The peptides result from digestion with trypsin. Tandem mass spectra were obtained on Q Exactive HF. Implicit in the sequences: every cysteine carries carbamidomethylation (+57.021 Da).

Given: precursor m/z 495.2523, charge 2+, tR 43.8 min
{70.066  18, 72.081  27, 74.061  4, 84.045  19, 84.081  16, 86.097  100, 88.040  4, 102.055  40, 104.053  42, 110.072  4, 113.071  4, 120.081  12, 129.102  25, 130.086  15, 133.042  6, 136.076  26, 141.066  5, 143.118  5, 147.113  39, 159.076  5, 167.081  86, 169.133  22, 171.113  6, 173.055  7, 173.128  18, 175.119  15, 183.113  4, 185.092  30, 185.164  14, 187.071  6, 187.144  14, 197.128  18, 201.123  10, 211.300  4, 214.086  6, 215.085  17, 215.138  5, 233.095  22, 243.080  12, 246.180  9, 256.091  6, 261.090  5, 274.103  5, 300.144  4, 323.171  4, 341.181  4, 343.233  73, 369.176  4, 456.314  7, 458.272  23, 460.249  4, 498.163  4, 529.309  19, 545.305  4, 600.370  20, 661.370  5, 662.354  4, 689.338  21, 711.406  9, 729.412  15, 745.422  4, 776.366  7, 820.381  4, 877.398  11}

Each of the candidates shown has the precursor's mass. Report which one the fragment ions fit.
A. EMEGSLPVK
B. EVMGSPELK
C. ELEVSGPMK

A, that is, EMEGSLPVK. Series b and y, matched ions: 7 for A, 1 for B and 1 for C.

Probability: 99%
Fragment assignments: 70.066 [immonium P], 72.081 [immonium V], 84.045 [immonium E-H2O], 84.081 [immonium K-NH3], 86.097 [immonium L/I], 102.055 [a1], 104.053 [immonium M], 129.102 [y1-H2O], 130.086 [y1-NH3], 147.113 [y1], 159.076 [internal EG-CO], 169.133 [internal PV-CO], 173.128 [internal SL-CO], 183.113 [internal SL-H2O], 187.071 [internal EG], 197.128 [internal PV], 201.123 [internal SL], 233.095 [a2], 243.080 [b2-H2O], 246.180 [y2], 256.091 [internal EGS-H2O], 261.090 [b2], 274.103 [internal EGS], 343.233 [y3], 456.314 [y4], 600.370 [y6], 711.406 [y7-H2O], 729.412 [y7]